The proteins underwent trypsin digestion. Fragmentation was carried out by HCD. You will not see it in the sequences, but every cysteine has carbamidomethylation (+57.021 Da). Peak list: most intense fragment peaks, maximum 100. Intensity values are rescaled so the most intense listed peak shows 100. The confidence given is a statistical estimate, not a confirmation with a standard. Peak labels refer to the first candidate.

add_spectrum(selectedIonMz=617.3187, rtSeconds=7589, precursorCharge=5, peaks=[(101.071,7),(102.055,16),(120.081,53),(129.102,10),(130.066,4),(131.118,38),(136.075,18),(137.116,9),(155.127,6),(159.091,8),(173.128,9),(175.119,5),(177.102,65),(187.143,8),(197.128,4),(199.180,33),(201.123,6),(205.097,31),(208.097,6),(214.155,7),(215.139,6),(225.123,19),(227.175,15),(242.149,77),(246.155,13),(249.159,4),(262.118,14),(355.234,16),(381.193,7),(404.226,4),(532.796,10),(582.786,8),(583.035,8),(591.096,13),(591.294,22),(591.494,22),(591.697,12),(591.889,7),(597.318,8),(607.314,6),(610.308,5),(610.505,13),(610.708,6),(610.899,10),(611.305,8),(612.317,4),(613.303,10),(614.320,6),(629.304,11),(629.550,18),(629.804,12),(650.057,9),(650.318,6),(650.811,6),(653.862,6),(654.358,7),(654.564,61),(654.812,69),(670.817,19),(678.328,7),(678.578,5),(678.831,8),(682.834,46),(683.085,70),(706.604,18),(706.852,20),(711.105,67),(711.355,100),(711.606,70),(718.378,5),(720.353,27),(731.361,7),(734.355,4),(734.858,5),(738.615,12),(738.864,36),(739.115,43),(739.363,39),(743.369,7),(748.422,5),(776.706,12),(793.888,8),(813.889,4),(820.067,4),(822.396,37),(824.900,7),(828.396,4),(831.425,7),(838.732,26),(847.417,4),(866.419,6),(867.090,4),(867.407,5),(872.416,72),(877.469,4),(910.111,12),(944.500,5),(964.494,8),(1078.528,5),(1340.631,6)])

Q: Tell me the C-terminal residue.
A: Arginine, i.e. R.

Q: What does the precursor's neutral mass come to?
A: Evaluating 5 × (m/z − 1.00728) gives 3081.557 Da.

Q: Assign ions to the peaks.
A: 101.071 -> immonium Q; 102.055 -> immonium E; 136.075 -> immonium Y; 175.119 -> y1; 214.155 -> a2; 225.123 -> b2-NH3; 242.149 -> b2; 246.155 -> y2; 355.234 -> b3; 404.226 -> y6(2+); 532.796 -> y8(2+); 597.318 -> y9(2+); 653.862 -> y10(2+); 654.358 -> y10(2+) M+1; 718.378 -> y11(2+); 776.706 -> y18(3+); 838.732 -> y20(3+); 847.417 -> y13(2+); 872.416 -> y21(3+); 910.111 -> y22(3+)

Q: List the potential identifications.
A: LQLLTGEHRPEDEEELEKELYREAR 99%

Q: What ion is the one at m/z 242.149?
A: At m/z 242.149: b2, corresponding to the first 2 residues (LQ), charge 1+.

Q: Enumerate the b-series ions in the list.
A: b2 and b3.

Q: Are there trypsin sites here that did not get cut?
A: 2 left uncut: after K18 and R22.